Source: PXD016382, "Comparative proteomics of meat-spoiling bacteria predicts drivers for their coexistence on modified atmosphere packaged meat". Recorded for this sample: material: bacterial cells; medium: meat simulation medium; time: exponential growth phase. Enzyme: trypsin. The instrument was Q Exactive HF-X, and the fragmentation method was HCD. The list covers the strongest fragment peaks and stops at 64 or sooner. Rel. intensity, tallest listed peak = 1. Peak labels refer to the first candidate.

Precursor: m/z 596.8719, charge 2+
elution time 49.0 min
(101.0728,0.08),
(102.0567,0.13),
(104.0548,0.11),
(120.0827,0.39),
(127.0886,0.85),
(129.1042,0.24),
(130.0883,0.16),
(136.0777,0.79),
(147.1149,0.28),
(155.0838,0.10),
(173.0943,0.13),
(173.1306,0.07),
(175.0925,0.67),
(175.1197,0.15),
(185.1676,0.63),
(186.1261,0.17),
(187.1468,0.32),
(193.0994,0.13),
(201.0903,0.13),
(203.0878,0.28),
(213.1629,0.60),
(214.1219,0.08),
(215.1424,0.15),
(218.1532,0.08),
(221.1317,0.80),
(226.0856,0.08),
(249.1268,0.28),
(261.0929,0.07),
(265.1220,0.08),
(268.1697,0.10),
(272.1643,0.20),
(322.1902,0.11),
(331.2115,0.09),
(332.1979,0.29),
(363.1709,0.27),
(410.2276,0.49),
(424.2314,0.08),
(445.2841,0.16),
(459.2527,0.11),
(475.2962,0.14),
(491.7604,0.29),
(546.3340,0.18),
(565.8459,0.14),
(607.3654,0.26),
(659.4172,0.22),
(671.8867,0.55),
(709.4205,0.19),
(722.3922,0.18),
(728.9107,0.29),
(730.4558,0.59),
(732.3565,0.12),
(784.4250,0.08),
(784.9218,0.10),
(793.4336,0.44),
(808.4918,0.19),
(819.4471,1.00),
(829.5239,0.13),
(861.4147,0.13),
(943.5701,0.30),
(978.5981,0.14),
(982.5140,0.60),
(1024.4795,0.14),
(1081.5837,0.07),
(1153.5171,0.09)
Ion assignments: y1 175.1197 | a2 187.1468 | b2 215.1424 | b3 272.1643 | y7 709.4205 | y8 808.4918 | y10 978.5981
Potential peptides:
1. TLGIVGLGHIGR [fairly high]
Modifications: none
Explained intensity: 8%
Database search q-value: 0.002
Measured neutral mass: 1191.729 Da
Order taken from the database: T1-L2, G6-G11